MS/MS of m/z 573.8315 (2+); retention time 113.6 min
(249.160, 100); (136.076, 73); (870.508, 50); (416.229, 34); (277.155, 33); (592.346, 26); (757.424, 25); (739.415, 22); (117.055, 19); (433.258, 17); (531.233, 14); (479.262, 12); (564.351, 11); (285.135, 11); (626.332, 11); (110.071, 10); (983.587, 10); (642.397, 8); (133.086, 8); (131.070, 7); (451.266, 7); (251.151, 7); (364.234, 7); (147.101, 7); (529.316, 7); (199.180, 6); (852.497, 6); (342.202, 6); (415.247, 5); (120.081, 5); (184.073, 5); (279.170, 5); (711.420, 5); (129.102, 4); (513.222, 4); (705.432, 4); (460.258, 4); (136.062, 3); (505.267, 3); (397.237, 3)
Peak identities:
mz,ion
110.071,imm. H
120.081,imm. F
136.076,imm. Y
249.160,a_2
251.151,int(LH)
277.155,b_2
279.170,y_2
285.135,int(HF)
342.202,int(LLD)
364.234,int(LLH)
416.229,y_3
479.262,int(DLLH)
505.267,b_4
529.316,y_4
642.397,y_5
739.415,y_6-H2O
757.424,y_6
852.497,y_7-H2O
870.508,y_7
983.587,y_8
First choice: YLLDLLHFI 99%
Mods: none
Formula: C58H87N11O13
Theoretical neutral mass: 1145.6485 Da
Share of listed intensity explained: 72%
Cleavages seen: 7 of 8
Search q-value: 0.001
Protein match: Ferroportin (SLC40A1, Q9NP59)
Protein positions: 501-509
Protein's organism: Homo sapiens
Stretches of unproven order: F8-I9

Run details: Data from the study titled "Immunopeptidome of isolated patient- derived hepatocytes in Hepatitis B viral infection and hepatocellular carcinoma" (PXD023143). Organism: Homo sapiens. Sample details: extract: HLA-I bound peptides (immunoprecipitation). Prep note: protease digestion skipped. MS2 spectra: HCD, acquired on Orbitrap Fusion Lumos.